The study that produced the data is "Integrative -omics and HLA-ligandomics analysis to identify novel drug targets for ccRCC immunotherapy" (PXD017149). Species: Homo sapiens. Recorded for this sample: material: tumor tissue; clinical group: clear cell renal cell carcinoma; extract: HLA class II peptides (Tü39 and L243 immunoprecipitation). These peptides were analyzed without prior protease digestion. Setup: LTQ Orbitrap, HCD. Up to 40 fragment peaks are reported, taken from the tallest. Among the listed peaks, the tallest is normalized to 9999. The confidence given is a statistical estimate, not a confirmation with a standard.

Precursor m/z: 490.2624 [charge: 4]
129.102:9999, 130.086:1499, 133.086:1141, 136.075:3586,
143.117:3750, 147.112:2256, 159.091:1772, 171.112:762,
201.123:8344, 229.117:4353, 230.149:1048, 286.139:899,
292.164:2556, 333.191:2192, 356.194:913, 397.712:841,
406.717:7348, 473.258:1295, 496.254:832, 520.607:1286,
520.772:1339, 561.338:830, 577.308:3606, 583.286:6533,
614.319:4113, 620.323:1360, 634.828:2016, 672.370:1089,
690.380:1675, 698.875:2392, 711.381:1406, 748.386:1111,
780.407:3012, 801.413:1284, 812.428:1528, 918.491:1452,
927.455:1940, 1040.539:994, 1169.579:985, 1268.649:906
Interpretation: VEGIYKVEIDTKSYWK (confidence 65%); or VEGLYKVELDTKSYWK (confidence 30%)
Observed mass: 1957.020 Da
Peak annotations (top candidate): y1-H2O = 129.102, a2 = 201.123, y6^2+ = 406.717, y4 = 583.286, b2 = 229.117, internal GI-CO = 143.117, y14^3+ = 577.308, immonium Y = 136.075, y12^2+ = 780.407, internal YK = 292.164, y11^2+ = 698.875, y1 = 147.112, y2 = 333.191, y10^2+ = 634.828, y7 = 927.455, immonium W = 159.091, b6 = 690.380, y6 = 812.428, y1-NH3 = 130.086, b8 = 918.491, y5 = 711.381, y15^3+ = 620.323, y8^2+ = 520.772, y12^3+ = 520.607, b6-H2O = 672.370, internal TK = 230.149, y8 = 1040.539, y9 = 1169.579, y5^2+ = 356.194, y10 = 1268.649, b3 = 286.139, y6-H2O^2+ = 397.712, y3 = 496.254, internal GI = 171.112